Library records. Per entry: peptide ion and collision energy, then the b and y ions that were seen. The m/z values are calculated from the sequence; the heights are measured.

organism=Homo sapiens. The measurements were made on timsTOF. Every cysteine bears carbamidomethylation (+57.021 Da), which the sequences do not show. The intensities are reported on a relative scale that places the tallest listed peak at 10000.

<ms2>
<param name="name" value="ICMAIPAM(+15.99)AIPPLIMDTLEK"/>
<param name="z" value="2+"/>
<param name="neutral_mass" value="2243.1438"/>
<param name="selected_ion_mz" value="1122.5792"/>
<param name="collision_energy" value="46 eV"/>
<mz>274.12 389.24 405.16 476.20 490.29 589.28 849.44 1156.63 1655.87</mz>
<i>7769 1901 7026 10000 6113 9341 7686 6279 4463</i>
<ann>"b_2" "y_3" "b_3" "b_4" "y_4" "b_5" "y_7" "y_10" "y_15"</ann>
</ms2>

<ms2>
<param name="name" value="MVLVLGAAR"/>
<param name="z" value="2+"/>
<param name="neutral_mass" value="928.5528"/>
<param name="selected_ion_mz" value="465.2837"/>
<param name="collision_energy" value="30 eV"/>
<mz>231.12 246.16 317.19 344.20 374.21 443.27 487.30 586.37 684.41 699.45 798.52</mz>
<i>2137 2070 1028 2206 1624 961 5479 4573 785 10000 2030</i>
<ann>"b_2" "y_2" "y_3" "b_3" "y_4" "b_4" "y_5" "y_6" "b_7" "y_7" "y_8"</ann>
</ms2>

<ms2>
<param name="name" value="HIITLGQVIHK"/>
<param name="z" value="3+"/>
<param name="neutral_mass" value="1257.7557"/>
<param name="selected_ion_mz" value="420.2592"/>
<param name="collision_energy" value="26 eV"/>
<mz>251.15 284.17 289.69 318.20 364.23 397.26 448.27 465.28 496.32 561.36 578.37 624.38 635.39 681.40 763.45 794.49 862.51 895.54</mz>
<i>3369 2280 4070 3545 6421 1544 4421 3860 2771 3789 2491 2000 5332 10000 1368 1544 1299 1719</i>
<ann>"b_2" "y_2" "b_5++" "b_6++" "b_3" "y_3" "y_8++" "b_4" "y_4" "y_10++" "b_5" "y_5" "b_6" "y_6" "b_7" "y_7" "b_8" "y_8"</ann>
</ms2>

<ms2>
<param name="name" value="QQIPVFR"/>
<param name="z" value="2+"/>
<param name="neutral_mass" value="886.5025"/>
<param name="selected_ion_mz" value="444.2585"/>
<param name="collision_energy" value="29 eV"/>
<mz>257.12 322.19 370.21 421.26 518.31 631.39 759.45</mz>
<i>616 2341 637 1119 10000 3511 544</i>
<ann>"b_2" "y_2" "b_3" "y_3" "y_4" "y_5" "y_6"</ann>
</ms2>

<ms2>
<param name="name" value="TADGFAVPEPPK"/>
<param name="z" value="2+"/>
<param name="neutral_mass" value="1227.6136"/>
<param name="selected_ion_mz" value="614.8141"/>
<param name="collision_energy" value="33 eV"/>
<mz>288.12 341.22 345.14 492.21 563.25 567.31 662.31 666.38 737.42 759.37 884.49 941.51 1056.54 1127.57</mz>
<i>2788 5820 6729 4424 6060 10000 1515 4666 7212 3394 6787 3213 4546 4727</i>
<ann>"b_3" "y_3" "b_4" "b_5" "b_6" "y_5" "b_7" "y_6" "y_7" "b_8" "y_8" "y_9" "y_10" "y_11"</ann>
</ms2>

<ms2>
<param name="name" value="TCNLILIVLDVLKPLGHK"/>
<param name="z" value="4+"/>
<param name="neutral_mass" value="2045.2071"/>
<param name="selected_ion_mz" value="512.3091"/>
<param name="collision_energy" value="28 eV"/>
<mz>446.29 489.21 503.81 560.35 602.30 609.88 666.42 679.42 715.38 792.51 891.58 1218.76</mz>
<i>4419 8232 10000 4199 2761 4365 4419 6685 2321 4365 4309 2874</i>
<ann>"y_8++" "b_4" "y_9++" "y_10++" "b_5" "y_11++" "y_12++" "y_6" "b_6" "y_7" "y_8" "y_11"</ann>
</ms2>